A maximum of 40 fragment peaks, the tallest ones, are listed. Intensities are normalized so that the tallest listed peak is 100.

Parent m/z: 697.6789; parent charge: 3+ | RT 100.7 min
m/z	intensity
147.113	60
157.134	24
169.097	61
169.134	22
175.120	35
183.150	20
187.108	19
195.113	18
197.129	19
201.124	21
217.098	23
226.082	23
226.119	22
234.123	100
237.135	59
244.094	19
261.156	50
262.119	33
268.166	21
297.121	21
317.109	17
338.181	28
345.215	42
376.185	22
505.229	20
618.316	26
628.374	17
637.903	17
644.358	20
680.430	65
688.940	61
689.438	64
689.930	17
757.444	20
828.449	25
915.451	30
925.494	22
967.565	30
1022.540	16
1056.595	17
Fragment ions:
147.113 → y1 +K
261.156 → y2 +N
376.185 → y3 +D
505.229 → y4 +E
618.316 → y5 +I
828.449 → y7 +PI
925.494 → y8 +P
1022.540 → y9 +P
915.451 → y16(2+)
262.119 → b2 +NF
234.123 → a2
Peptide call: NFSNFSDRTPPPIIEDNK (near certain)
Modified residues: none; Formula: C92H139N25O31; Precursor mass error: +3.8 ppm; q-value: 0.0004; Order not shown by the fragments: N1-F2, S3-T9, P12-I13

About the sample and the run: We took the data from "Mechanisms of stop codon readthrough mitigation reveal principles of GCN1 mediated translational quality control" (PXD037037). Species listed for the study: Caenorhabditis elegans and Homo sapiens. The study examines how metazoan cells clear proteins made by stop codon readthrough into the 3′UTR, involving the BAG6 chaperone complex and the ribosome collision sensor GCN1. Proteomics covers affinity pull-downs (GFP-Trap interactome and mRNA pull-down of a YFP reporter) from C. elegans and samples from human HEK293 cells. Digest: trypsin. The measurements used Q Exactive HF as the mass spectrometer and HCD for fragmentation.